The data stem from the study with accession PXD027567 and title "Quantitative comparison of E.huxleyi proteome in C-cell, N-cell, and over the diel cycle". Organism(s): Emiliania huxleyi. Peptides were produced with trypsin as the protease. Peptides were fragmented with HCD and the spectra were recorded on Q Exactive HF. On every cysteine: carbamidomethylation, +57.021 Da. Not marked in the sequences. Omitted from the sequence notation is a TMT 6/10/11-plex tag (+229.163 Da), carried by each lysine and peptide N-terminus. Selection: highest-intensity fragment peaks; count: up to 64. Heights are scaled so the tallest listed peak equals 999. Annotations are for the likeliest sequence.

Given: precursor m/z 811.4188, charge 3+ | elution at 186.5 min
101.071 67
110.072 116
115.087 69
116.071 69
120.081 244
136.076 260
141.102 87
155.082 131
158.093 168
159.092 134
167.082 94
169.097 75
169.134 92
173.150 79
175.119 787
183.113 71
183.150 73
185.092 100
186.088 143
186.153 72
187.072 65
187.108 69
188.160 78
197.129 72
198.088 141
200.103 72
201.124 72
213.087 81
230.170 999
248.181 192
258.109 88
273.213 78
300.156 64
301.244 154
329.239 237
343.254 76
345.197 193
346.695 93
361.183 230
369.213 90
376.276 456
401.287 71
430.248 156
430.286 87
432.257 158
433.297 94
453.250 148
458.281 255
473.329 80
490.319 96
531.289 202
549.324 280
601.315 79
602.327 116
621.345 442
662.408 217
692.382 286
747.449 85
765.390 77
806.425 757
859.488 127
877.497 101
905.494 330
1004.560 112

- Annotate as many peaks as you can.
  y_1: 175.12
y_3: 361.18
y_5: 531.29
y_6: 602.33
y_7: 765.39
b_1: 345.20
b_2: 458.28
b_3: 621.35
b_4: 692.38
b_5: 806.43
b_6: 905.49
b_7: 1004.56
y_1-NH3: 158.09
a_2: 430.29
a_6: 877.50
internal IAD: 300.16
Imm-Y: 136.08
whole tag: 230.17

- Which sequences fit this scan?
  * DLYANVVLSGGTTM[Oxidation]YAGIADR - 99%

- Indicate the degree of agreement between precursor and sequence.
  The expected m/z is 811.4158, making the error +3.7 ppm.